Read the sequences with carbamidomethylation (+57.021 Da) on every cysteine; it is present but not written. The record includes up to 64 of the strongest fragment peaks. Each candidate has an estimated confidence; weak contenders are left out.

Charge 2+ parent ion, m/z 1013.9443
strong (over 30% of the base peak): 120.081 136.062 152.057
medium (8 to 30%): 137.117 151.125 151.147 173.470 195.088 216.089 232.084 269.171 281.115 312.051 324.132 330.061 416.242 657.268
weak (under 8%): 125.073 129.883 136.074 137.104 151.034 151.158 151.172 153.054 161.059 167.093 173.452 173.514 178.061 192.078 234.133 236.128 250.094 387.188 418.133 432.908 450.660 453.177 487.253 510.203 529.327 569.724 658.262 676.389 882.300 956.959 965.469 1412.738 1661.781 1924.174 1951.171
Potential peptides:
* GHEEGFLNNS(ph)GEFLFNK(+8), 99%
Modified residues: phosphorylation on S10 and a heavy SILAC label on K17
Chemical formula: C81[13C]6H124N21[15N]2O31P
Error: +1.3 ppm
Matched intensity: 28%
Backbone bonds with an ion: 9 of 16
Protein: Mitogen-activated protein kinase 6 (MAPK6, Q16659)
Residues: 656-672
Species: Homo sapiens
Order not shown by the fragments: G1-H2, L7-E12, N16-K17
Annotated peaks: 120.081 F immonium | 137.117 y1-H2O | 167.093 a2 | 195.088 b2 | 269.171 y2 | 324.132 b3 | 416.242 y3 | 453.177 b4 | 510.203 b5 | 529.327 y4 | 657.268 b6 | 658.262 b6 iso1 | 676.389 y5

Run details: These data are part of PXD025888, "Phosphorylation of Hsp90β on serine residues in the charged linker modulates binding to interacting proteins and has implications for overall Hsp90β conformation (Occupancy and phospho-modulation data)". The origin of the sample is Homo sapiens. Instrument for these spectra: Orbitrap Fusion.